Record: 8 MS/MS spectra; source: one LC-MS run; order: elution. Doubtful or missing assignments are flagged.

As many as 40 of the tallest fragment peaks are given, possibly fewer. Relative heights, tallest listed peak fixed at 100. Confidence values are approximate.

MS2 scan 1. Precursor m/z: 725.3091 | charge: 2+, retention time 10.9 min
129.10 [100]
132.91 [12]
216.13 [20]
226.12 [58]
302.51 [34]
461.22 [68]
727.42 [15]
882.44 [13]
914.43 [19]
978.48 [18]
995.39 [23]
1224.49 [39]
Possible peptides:
- PQTQGSC(cam)ETPGC(cam)K 0.90
What each peak is:
  461.22 y4
  995.39 y9
  1224.49 y11
  226.12 b2
  129.10 y1-H2O

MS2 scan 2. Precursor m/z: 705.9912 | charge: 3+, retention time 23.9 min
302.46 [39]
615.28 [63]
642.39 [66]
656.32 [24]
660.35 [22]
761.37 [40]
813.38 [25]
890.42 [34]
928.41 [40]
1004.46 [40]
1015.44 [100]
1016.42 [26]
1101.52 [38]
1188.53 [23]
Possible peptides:
- NRQDTPTDSPNETENEIR 0.90
What each peak is:
  761.37 y6
  890.42 y7
  1004.46 y8
  1101.52 y9
  1188.53 y10
  615.28 b5
  813.38 b7
  928.41 b8
  1015.44 b9

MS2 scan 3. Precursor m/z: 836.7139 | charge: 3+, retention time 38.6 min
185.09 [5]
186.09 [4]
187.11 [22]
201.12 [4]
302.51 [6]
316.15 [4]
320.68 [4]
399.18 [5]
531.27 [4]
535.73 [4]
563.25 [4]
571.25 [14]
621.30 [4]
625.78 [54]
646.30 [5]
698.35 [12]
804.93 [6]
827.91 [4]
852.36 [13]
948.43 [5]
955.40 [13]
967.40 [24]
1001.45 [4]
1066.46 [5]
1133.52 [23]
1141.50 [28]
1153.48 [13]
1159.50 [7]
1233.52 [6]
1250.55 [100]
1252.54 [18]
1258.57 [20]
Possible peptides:
- SVESKDPEEASVPSVDC(cam)ANTC(cam)VK 0.99
What each peak is:
  621.30 y5
  852.36 y7
  967.40 y8
  1066.46 y9
  1153.48 y10
  1250.55 y11
  625.78 y11^2
  187.11 b2
  316.15 b3
  531.27 b5
  646.30 b6
  1001.45 b9
  1159.50 b11
  1258.57 b12
  1233.52 y11-NH3
  1141.50 b11-H2O
  571.25 b11-H2O^2
  185.09 int PS
  186.09 int AN
  399.18 int PSVD

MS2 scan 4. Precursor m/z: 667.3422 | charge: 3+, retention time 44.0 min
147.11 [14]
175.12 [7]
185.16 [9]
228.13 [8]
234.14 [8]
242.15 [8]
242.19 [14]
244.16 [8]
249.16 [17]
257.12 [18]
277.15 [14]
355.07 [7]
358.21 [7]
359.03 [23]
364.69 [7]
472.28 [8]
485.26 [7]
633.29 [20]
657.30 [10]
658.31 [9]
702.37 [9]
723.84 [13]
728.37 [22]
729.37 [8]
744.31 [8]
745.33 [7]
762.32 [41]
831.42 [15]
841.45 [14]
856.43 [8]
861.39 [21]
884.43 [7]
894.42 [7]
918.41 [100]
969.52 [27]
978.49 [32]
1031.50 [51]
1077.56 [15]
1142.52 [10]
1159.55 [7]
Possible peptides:
- IKAPASC(cam)LQLGVENNEEK 0.99
What each peak is:
  147.11 y1
  633.29 y5
  762.32 y6
  861.39 y7
  918.41 y8
  1031.50 y9
  1159.55 y10
  242.19 b2
  728.37 b7
  364.69 b7^2
  841.45 b8
  969.52 b9
  485.26 b9^2
  744.31 y6-H2O
  1142.52 y10-NH3
  242.15 int LQ
  657.30 int PASC(cam)LQ
Another precursor seems to contribute: GAQVFEETPVTR, charge 2, m/z 667.34; its peaks: y1 175.12, b3 257.12, y4 472.28, y6 702.37, y7 831.42, y8 978.49, y9 1077.56

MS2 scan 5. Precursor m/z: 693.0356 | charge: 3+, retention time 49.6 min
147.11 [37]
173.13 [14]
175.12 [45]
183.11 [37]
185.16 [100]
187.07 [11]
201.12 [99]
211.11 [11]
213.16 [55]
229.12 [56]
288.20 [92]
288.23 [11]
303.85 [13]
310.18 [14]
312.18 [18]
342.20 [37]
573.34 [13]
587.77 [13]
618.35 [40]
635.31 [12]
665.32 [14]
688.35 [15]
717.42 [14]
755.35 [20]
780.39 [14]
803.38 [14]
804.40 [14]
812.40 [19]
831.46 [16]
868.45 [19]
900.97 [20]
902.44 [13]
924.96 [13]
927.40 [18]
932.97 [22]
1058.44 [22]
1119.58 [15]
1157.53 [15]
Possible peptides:
- LVELLM(ox)HEQHNVTSAALR 0.90
What each peak is:
  175.12 y1
  288.20 y2
  618.35 y6
  717.42 y7
  831.46 y8
  755.35 y13^2
  868.45 y15^2
  932.97 y16^2
  213.16 b2
  342.20 b3
  803.38 y14-NH3^2
  900.97 y16-CH4SO^2
  185.16 a2
  173.13 int VT-CO
  183.11 int VT-H2O
  201.12 int VT
  211.11 int VE-H2O
  229.12 int VE

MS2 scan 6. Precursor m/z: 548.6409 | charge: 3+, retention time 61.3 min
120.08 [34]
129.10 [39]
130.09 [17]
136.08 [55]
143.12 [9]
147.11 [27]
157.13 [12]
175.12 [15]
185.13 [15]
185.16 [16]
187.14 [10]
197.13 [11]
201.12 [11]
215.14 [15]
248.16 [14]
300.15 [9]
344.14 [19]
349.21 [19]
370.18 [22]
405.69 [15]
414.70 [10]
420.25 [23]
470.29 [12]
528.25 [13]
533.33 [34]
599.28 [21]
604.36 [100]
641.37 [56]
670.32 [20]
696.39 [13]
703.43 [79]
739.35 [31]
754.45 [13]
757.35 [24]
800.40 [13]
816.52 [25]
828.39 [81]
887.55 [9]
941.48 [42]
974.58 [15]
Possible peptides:
- DRQQAASALVALATTK 0.99
What each peak is:
  147.11 y1
  248.16 y2
  349.21 y3
  420.25 y4
  533.33 y5
  604.36 y6
  703.43 y7
  816.52 y8
  887.55 y9
  974.58 y10
  528.25 b4
  599.28 b5
  300.15 b5^2
  670.32 b6
  757.35 b7
  828.39 b8
  414.70 b8^2
  941.48 b9
  129.10 y1-H2O
  130.09 y1-NH3
  739.35 b7-H2O
  370.18 b7-H2O^2
  405.69 b8-H2O^2
  800.40 a8
  157.13 int AL-CO
  185.13 int AL

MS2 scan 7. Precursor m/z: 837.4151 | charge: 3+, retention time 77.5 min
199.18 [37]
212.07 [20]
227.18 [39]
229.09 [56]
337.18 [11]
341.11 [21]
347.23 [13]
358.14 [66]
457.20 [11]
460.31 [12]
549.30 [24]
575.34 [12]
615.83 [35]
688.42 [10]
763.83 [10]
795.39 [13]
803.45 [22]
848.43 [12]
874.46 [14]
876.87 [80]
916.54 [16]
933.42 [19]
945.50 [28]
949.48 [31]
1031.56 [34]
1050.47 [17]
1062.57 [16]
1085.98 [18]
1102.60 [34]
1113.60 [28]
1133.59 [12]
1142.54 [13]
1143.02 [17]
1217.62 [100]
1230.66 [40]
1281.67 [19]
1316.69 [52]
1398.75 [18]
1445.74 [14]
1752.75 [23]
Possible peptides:
- IIIASFLPEC(cam)QNDVDKFQC(cam)GR 0.90
What each peak is:
  795.39 y6
  763.83 y12^2
  1752.75 y14
  876.87 y14^2
  933.42 y15^2
  1050.47 y17^2
  1085.98 y18^2
  1142.54 y19^2
  227.18 b2
  199.18 a2
Another precursor seems to contribute: NNEVDADLDLDLSIK, charge 2, m/z 837.42; its peaks: b2 229.09, y3 347.23, b3 358.14, b4 457.20, y4 460.31, y5 575.34, y6 688.42, y7 803.45, y8 916.54, y9 1031.56, y10 1102.60, y11 1217.62, y12 1316.69, y13 1445.74

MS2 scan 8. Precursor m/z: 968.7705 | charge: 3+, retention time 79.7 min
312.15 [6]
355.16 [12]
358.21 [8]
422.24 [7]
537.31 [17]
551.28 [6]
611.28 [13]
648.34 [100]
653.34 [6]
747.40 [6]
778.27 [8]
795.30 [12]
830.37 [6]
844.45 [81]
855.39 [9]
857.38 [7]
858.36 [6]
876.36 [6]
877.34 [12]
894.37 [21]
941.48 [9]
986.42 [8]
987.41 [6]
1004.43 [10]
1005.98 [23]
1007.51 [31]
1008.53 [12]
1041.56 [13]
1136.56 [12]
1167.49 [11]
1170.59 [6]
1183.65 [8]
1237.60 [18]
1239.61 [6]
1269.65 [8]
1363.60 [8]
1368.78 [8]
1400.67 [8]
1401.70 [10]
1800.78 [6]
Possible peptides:
- SSEMNVM(ox)VPIGNNDYTEYPVPEQFK 0.60
- SSEM(ox)NVMVPIGNNDYTEYPVPEQFK 0.35
What each peak is for the leading candidate:
  422.24 y3
  551.28 y4
  648.34 y5
  747.40 y6
  844.45 y7
  1007.51 y8
  1136.56 y9
  1237.60 y10
  1400.67 y11
  1800.78 y15
  1005.98 y17^2
  795.30 b7
  894.37 b8
  778.27 b7-NH3
  830.37 b8-CH4SO
  876.36 b8-H2O
  877.34 b8-NH3
  355.16 int PEQ
  611.28 int PIGNND

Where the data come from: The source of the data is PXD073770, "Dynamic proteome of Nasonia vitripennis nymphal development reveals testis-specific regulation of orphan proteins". The sample derives from Nasonia vitripennis. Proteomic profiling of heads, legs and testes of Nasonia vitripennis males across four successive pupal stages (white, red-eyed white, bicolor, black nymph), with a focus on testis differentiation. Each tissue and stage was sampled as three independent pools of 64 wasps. The proteins underwent trypsin digestion. MS used: Q Exactive HF.